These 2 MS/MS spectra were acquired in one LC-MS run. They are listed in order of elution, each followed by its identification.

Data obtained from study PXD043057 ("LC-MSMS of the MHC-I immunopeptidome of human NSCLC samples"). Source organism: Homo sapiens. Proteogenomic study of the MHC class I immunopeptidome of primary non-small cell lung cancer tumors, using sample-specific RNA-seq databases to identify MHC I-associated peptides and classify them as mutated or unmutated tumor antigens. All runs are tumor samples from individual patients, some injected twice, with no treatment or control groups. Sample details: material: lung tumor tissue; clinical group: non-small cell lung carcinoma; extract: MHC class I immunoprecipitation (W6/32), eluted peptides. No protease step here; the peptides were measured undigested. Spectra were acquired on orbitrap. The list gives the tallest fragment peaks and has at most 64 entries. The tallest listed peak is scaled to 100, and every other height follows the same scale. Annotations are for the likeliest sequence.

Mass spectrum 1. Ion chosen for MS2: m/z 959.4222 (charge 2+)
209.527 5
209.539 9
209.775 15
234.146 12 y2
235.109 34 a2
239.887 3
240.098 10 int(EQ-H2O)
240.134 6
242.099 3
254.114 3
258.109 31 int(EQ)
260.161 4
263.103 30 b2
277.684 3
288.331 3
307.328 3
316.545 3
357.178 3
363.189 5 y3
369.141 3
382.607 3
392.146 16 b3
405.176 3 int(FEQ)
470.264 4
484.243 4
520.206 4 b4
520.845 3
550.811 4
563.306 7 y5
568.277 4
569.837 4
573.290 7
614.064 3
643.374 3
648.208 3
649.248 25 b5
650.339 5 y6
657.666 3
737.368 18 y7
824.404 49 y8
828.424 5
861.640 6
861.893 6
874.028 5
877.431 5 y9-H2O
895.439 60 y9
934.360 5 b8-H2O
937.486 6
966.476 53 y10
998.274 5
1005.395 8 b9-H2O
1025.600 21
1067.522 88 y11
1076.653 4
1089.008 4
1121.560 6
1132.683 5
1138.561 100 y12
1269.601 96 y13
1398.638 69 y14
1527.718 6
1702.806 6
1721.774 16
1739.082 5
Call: DFEQEMATAASSSSLEKS, 99%
Share of listed intensity explained: 77%; Bond coverage: 14 of 17

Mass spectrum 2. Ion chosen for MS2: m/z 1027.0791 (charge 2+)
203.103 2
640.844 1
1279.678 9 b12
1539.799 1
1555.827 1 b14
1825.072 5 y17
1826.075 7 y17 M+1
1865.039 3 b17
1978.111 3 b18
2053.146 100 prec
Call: (+42.01)-ADAGIRRVVPSDLYPLVLG, 90%
Share of listed intensity explained: 97%; Bond coverage: 5 of 18; Protein's organism: Homo sapiens